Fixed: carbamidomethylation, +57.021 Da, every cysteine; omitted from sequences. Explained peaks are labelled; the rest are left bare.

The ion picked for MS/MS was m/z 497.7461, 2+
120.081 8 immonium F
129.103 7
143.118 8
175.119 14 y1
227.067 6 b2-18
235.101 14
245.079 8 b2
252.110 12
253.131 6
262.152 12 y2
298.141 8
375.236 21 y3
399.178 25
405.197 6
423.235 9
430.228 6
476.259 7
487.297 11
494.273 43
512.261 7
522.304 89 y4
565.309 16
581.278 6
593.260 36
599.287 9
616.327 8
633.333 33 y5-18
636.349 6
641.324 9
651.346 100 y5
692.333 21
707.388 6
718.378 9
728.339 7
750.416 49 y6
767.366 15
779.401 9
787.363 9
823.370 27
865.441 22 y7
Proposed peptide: EDVEFISR
Reliability: 99%
PTMs: none
Elemental formula: C43H67N11O16
Precursor mass error: +0.9 ppm
Explained intensity: 50%
Backbone bonds with an ion: 7 of 7
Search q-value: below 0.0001
Measured neutral mass: 993.478 Da
Order taken from the database: none

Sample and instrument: The study's record names Homo sapiens and Toxoplasma gondii RH. Sample conditions: strain: RH AP2XII-1 mAID / AP2XI-2 mAID; material: infected human foreskin fibroblast cells; genotype: AP2XII-1 and AP2XI-2 conditional double knockdown (auxin-inducible degron); treatment: indole-3-acetic acid (AP2 depletion); time: 48 h; medium: DMEM with 10% fetal bovine serum. Cleaved with trypsin. Tandem mass spectra were obtained on Q Exactive HF.